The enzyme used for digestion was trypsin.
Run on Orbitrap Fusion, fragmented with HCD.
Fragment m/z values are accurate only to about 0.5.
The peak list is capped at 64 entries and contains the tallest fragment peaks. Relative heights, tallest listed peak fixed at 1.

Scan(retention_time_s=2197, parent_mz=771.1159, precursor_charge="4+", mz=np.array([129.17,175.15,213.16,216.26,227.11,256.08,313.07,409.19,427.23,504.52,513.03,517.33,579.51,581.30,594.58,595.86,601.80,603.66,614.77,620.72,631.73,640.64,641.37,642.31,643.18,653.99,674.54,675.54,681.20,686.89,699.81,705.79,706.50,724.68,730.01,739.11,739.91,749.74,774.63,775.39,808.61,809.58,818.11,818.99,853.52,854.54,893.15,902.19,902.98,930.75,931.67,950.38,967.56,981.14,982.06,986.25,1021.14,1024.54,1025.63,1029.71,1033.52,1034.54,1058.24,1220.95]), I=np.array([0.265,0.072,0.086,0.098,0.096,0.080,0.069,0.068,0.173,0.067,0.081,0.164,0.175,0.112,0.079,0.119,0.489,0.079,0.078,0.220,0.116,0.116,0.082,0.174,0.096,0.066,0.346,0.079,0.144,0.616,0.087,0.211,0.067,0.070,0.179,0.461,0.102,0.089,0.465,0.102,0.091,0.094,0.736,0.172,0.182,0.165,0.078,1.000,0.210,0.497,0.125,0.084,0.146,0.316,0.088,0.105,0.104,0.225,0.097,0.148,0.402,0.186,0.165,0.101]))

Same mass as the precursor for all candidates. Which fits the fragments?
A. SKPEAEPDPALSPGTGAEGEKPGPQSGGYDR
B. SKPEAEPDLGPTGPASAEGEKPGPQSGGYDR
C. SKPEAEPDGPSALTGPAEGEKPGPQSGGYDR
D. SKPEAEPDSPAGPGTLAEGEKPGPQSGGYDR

Candidate B, SKPEAEPDLGPTGPASAEGEKPGPQSGGYDR.

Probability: 99%
What each peak is:
  902.19 y18(2+)
  818.11 y16(2+)
  686.89 y21(3+)
  930.75 y19(2+)
  601.80 y18(3+)
  774.63 y15(2+)
  739.11 y14(2+)
  1033.52 y10
  674.54 y13(2+)
  981.14 y20(2+)
  1024.54 b10
  620.72 y19(3+)
  705.79 y22(3+)
  1034.54 y10 isotope
  853.52 y17(2+)
  642.31 b6
  1058.24 y22(2+)
  517.33 y10(2+)
  1029.71 y21(2+)
  967.56 b9
  640.64 b13(2+)
  581.30 y11(2+)
  1220.95 y25(2+)
  216.26 b2
  1025.63 b10 isotope
  643.18 b6 isotope
  227.11 y3(2+)
  513.03 b10(2+)
  893.15 y18-H2O(2+)
  175.15 y1
  724.68 b15(2+)